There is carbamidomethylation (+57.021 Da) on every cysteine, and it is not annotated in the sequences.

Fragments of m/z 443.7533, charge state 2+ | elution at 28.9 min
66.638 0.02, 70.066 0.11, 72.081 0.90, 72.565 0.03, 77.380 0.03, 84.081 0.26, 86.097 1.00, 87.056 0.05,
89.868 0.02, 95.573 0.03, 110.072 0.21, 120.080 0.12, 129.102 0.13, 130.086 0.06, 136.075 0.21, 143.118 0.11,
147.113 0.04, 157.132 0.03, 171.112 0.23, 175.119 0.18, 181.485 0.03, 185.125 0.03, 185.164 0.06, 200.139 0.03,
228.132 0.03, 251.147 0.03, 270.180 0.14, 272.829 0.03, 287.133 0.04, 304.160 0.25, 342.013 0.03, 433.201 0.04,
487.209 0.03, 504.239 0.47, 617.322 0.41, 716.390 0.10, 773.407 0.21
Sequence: LGVLAEER (secure)
Mods: none | Formula: C38H67N11O13 | Matched intensity: 72% | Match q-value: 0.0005 | Source protein: Spectrin alpha, non-erythrocytic 1 (SPTAN1, A0ABI8AFI9) | Protein's organism: Felis catus | Neutral mass: 885.492 Da | Stretches of unproven order: none
Peak assignments:
y1 +R: 175.119
y2 +E: 304.160
y3 +E: 433.201
y4 +A: 504.239
y5 +L: 617.322
y6 +V: 716.390
y7 +G: 773.407
b2 +LG: 171.112
b3 +V: 270.180
y2-NH3: 287.133
y4-NH3: 487.209
a2: 143.118
imm V: 72.081
imm L/I: 86.097

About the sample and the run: Organism(s): Felis catus. Conditions of this sample: material: brain tissue; health: healthy. The enzyme used for digestion was trypsin. Mass spectrometer: Q Exactive HF. Fragmentation method: HCD.